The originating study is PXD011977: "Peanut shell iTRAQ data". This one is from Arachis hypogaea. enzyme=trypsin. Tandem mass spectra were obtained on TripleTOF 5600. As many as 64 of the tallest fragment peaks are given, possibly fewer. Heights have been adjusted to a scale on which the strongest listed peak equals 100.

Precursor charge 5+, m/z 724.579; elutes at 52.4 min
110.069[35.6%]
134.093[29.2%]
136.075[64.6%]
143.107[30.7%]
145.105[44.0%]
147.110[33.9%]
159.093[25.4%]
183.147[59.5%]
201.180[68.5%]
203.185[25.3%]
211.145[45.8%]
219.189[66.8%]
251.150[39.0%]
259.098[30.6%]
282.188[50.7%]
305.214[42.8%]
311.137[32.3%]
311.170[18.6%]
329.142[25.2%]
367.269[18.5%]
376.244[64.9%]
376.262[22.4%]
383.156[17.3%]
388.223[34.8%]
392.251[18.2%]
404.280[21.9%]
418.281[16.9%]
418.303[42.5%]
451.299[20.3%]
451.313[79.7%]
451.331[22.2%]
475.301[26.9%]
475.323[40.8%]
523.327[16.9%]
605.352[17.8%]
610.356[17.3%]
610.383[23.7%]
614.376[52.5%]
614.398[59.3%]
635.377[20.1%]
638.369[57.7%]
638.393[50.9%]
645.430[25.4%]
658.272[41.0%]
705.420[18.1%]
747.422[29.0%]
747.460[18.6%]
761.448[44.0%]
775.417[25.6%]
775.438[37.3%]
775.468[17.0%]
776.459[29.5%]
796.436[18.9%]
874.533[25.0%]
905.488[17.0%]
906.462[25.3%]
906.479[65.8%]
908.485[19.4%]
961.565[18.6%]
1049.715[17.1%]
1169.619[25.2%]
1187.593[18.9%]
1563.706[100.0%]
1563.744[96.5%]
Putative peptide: [iTRAQ8plex]-AVYHMPTTENDMPSGSIPLALQSLFYK[iTRAQ8plex]
Confidence: 0.90
Modified residues: an iTRAQ 8-plex tag on the N-terminus and an iTRAQ 8-plex tag on K27
Share of listed intensity explained: 35%
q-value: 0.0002
Observed mass: 3617.859 Da
Order taken from the database: Y3-H4, P6-D11, M12-Q22
Identified fragments: 451.31 y1 | 614.38 y2 | 761.45 y3 | 874.53 y4 | 961.57 y5 | 376.24 b1 | 475.32 b2 | 775.44 b4 | 388.22 b4++ | 906.48 b5 | 1563.74 b11 | 610.38 a3 | 329.14 internal-PSGS | 523.33 internal-PLALQ | 610.36 internal-PLALQS | 110.07 immonium H | 136.08 immonium Y | 305.21 whole tag